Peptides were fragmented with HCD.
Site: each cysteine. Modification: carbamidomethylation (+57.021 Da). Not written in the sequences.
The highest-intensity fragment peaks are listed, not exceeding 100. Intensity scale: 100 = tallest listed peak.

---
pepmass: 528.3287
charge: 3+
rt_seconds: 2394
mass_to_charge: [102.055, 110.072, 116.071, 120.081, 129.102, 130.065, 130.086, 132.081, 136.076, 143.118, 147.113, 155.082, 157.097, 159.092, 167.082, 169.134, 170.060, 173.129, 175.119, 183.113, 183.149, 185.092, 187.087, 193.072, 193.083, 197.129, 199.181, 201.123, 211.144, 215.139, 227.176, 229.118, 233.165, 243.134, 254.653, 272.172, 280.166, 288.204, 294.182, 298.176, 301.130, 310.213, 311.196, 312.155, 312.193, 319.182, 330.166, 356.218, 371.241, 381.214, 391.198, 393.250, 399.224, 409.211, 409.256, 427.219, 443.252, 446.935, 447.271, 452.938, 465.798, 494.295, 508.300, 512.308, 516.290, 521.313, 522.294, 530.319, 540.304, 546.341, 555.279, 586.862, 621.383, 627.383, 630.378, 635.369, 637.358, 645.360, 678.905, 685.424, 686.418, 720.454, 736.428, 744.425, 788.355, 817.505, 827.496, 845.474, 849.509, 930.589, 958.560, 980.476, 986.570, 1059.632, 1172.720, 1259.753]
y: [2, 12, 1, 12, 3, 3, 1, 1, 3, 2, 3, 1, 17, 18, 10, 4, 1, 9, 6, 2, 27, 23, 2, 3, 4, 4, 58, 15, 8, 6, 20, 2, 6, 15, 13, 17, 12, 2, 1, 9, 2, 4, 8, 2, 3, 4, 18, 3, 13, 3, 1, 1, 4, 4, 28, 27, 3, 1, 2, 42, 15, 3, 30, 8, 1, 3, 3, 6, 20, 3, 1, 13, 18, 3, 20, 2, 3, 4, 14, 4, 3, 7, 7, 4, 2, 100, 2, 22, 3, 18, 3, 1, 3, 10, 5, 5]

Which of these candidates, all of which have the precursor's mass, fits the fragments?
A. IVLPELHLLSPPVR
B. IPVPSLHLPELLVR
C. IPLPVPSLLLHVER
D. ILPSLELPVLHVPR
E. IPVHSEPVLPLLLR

The answer is ILPSLELPVLHVPR, option D.

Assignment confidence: high
Marked peaks: 817.505 (y7+), 199.181 (a2+), 452.938 (y12+++), 508.300 (y4+), 409.256 (y7++), 183.149 (int(LP-CO)), 427.219 (int(PSLE)), 185.092 (int(PS)), 630.378 (y11++), 540.304 (int(PSLEL)), 227.176 (b2+), 330.166 (int(SLE)), 621.383 (y5+), 930.589 (y8+), 157.097 (int(PS-CO)), 272.172 (y2+), 201.123 (int(SL)), 465.798 (y8++), 243.134 (int(LE)), 678.905 (y12++), 371.241 (y3+), 586.862 (y10++), 254.653 (y4++), 110.072 (immonium H), 280.166 (int(LPS-H2O)), 167.082 (int(PS-H2O)), 1059.632 (y9+), 173.129 (int(SL-CO)), 298.176 (int(LPS)), 211.144 (int(LP)), 311.196 (y5++), 720.454 (y6+), 530.319 (y9++), 215.139 (int(LE-CO)), 175.119 (y1+), 1259.753 (y11+), 1172.720 (y10+), 197.129 (int(PV)), 169.134 (int(PV-CO)), 310.213 (int(LPV)), 356.218 (int(LEL)), 637.358 (int(PSLELP)), 521.313 (y9-H2O++), 546.341 (int(PVLHV)), 443.252 (int(SLEL)), 447.271 (int(PVLH)), 312.155 (int(SLE-H2O)), 102.055 (immonium E), 183.113 (int(SL-H2O)), 393.250 (b4-H2O+)